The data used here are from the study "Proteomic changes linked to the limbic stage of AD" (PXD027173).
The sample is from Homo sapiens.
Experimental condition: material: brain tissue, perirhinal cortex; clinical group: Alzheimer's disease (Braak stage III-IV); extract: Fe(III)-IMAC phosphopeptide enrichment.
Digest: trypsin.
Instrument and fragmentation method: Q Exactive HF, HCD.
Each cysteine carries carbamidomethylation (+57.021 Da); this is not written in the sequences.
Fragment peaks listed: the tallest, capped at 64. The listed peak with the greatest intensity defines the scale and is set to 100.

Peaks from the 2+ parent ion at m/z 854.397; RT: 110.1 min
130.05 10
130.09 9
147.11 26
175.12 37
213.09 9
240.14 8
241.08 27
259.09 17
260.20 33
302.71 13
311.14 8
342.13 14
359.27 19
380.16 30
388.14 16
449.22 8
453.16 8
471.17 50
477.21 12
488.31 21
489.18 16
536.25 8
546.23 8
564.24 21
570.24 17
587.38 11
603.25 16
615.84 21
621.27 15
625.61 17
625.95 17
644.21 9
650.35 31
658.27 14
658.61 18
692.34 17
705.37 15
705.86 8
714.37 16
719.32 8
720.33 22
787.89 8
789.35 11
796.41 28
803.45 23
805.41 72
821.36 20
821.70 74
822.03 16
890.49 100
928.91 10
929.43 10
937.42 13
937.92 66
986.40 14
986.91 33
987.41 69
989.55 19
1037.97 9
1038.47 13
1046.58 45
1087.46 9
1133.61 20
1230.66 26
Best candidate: (pyro)-QAQS(ph)PSGVSSEVEVLK (very strong)
Chemical formula: C69H115N18O30P | Backbone bonds with an ion: 12 of 15
Marked peaks: [(130.09, "y1-NH3"), (147.11, "y1"), (260.20, "y2"), (311.14, "b3"), (359.27, "y3"), (380.16, "b4-H3PO4"), (477.21, "b5-H3PO4"), (488.31, "y4"), (564.24, "b6-H3PO4"), (587.38, "y5"), (615.84, "y12^2"), (621.27, "b7-H3PO4"), (644.21, "b6-H2O"), (650.35, "y13-H3PO4^2"), (714.37, "y14-H3PO4^2"), (720.33, "b8-H3PO4"), (803.45, "y7"), (805.41, "precursor-H3PO4^2"), (890.49, "y8"), (989.55, "y9"), (1046.58, "y10"), (1133.61, "y11"), (1230.66, "y12")]